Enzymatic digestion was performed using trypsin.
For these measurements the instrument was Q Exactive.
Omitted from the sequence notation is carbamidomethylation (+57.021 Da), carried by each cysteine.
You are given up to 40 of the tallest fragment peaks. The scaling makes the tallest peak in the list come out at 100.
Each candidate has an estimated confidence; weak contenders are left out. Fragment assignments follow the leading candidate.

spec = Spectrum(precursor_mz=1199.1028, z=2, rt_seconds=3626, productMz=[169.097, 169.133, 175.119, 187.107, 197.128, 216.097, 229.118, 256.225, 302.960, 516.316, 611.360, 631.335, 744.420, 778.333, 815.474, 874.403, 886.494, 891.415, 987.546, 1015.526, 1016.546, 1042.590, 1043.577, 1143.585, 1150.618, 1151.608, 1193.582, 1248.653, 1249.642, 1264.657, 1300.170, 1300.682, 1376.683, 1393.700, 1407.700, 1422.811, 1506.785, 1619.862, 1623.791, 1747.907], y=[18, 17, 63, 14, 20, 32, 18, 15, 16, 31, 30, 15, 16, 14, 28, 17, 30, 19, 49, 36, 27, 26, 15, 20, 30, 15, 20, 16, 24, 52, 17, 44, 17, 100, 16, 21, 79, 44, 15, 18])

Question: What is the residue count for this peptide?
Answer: It contains 21 residues.

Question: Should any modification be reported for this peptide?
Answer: No.

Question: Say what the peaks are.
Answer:
* 175.119 = y1
* 216.097 = b2
* 229.118 = internal-LD
* 516.316 = y4
* 631.335 = y5
* 744.420 = y6
* 778.333 = b7
* 815.474 = y7
* 874.403 = b8-NH3
* 886.494 = y8
* 891.415 = b8
* 987.546 = y9
* 1150.618 = y10
* 1264.657 = y11
* 1376.683 = y12-NH3
* 1393.700 = y12
* 1506.785 = y13
* 1619.862 = y14
* 1747.907 = y15

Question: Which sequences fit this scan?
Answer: TNFTDAQLIENYTAALDEIVR
Estimated confidence: 99%

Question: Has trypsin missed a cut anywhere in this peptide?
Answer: No site was missed.

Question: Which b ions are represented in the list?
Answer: b2, b7 and b8.

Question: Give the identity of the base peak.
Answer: What appears at m/z 1393.700 is y12, namely the last 12 residues (ENYTAALDEIVR), charge 1+.

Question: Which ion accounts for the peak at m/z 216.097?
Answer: Peak m/z 216.097 -> b2: the first 2 residues (TN), charge 1+.